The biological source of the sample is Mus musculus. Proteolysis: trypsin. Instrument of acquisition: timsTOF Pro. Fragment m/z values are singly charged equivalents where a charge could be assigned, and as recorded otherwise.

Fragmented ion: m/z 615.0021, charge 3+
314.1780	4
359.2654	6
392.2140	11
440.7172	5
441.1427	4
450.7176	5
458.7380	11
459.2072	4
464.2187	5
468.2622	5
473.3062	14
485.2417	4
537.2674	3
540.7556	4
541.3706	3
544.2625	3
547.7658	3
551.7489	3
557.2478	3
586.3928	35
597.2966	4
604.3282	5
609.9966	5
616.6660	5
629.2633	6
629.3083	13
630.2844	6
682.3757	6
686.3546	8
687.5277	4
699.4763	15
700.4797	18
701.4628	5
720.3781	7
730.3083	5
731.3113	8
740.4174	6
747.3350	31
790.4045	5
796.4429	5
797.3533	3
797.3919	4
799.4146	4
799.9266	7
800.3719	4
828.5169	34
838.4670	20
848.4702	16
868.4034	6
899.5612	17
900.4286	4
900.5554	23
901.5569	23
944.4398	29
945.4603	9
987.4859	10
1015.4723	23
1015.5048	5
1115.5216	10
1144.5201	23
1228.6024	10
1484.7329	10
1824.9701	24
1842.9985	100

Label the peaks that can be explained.
359.27 is y3 | 464.22 is b7-17^2+ | 473.31 is y4 | 586.39 is y5 | 629.26 is b5 | 629.31 is b10^2+ | 699.48 is y6 | 730.31 is b6 | 740.42 is y12^2+ | 790.40 is b13-18^2+ | 796.44 is y13-17^2+ | 799.41 is b13^2+ | 828.52 is y7 | 848.47 is y14^2+ | 899.56 is y8 | 944.44 is b7 | 987.49 is a8 | 1015.47 is b8 | 1144.52 is b9 | 1484.73 is b12 | 1843.00 is precursor

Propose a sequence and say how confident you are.
  FSEHQTK(hib)AEILNLVK - high

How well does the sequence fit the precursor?
The calculated m/z equals 615.0035; accordingly, the error equals -2.3 ppm.

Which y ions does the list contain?
y3, y4, y5, y6, y7, y8, y12 and y14.

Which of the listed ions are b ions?
b5, b6, b7, b8, b9, b10, b12 and b13.

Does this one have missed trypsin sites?
There are none.